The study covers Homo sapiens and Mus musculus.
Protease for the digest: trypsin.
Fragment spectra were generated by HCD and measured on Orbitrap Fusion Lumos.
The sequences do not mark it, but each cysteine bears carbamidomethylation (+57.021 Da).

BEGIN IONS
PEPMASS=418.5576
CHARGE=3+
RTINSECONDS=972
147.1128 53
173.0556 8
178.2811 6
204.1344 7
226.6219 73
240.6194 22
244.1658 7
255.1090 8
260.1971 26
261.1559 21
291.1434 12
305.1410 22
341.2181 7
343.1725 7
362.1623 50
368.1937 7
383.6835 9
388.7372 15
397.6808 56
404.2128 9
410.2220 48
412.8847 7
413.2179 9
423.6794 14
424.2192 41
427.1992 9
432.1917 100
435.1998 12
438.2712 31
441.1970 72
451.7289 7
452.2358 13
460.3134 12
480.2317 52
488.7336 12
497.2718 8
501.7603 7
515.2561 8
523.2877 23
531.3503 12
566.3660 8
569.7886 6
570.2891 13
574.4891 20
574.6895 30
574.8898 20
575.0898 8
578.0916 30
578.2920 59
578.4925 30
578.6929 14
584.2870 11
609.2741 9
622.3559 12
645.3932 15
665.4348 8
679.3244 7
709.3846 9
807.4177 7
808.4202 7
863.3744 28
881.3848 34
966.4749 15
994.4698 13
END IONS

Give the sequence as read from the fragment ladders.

The precursor at m/z 418.5576, charge 3+, has a neutral mass of 1252.651 Da.

From a start of water plus a proton (19.018), the y ions read from the C-terminal end:
y1 147.1128: +128.0950 = K
y2 260.1971: +113.0843 = L/I
y4 460.3134: +200.1163 = perhaps L/I + S, or T + V (order unknown)
y5 531.3503: +71.0369 = A
y6 645.3932: +114.0429 = N
Delta (MH+ - last y): 608.27 = a gap that this step does not resolve

From a start of one proton (1.007), the b ions read from the N-terminal end:
b? 343.1725: +342.1652 = perhaps R + W (order unknown)
b? 480.2317: +137.0592 = H
b? 609.2741: +129.0424 = E
b? 881.3848: +272.1107 = a gap that this step does not resolve
b? 994.4698: +113.0850 = L/I
Gap from the last b ion to MH+ - H2O: 241.18 = perhaps K + L/I (order unknown)

The complement of y 460.3134 lies 87.03 from b 881.3848: S

What the steps support is {342.1652}HENASLLK; they leave the rest open. L is written for L/I.

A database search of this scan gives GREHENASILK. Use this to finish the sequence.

342.1652 Da is GRE, whose residues add up to 342.165.
The whole peptide comes to 1252.652 Da, against 1252.651 measured.

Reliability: 0.99
Interpreted peaks:
  432.1917 b8-H2O^2
  441.1970 b8^2
  397.6808 b7^2
  147.1128 y1
  480.2317 b4
  362.1623 b6^2
  881.3848 b8
  863.3744 b8-H2O
  260.1971 y2
  305.1410 b5^2
  240.6194 b4^2
  645.3932 y6
  966.4749 a9
  994.4698 b9
  452.2358 a4
  488.7336 b9-H2O^2
  531.3503 y5
  460.3134 y4
  413.2179 precursor-NH3^3+i
  609.2741 b5
  412.8847 precursor-NH3^3
  343.1725 b3